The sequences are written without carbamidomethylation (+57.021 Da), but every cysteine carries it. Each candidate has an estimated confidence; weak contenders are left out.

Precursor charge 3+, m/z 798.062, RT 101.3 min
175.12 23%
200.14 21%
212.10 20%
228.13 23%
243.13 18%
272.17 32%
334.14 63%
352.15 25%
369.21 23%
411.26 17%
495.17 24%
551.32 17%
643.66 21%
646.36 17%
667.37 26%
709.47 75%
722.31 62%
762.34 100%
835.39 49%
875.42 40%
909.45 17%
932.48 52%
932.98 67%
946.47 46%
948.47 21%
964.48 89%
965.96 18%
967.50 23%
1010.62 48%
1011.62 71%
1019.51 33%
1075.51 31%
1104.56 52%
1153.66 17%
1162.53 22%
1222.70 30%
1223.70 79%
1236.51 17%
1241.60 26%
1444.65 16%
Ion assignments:
| m/z | ion |
|---|---|
| 175.12 | y1 |
| 967.50 | y8 |
| 1104.56 | y9 |
| 1241.60 | y10 |
| 964.48 | y16++ |
| 352.15 | b3 |
| 932.48 | y16-CH4SO++ |
| 334.14 | b3-H2O |
| 932.98 | y16-CH4SO++ 13C |
Leading candidate: TSYLPSEIM[Oxidation]LHHCFASLLTR - 90%
Molecular formula: C106H166N28O31S2 | Matched intensity: 29% | Bonds covered: 6 of 19 | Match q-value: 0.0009 | Protein: Inward rectifier potassium channel 13 (KCNJ13, O60928) | Organism: Homo sapiens

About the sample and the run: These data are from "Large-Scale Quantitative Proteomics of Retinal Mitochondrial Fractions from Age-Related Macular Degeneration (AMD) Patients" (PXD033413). Material from Homo sapiens was analysed. The sample: material: retinal pigment epithelium, organelle-enriched fraction; clinical group: early AMD (Minnesota Grading System stage 2). enzyme=trypsin. Recorded on Orbitrap Fusion Lumos.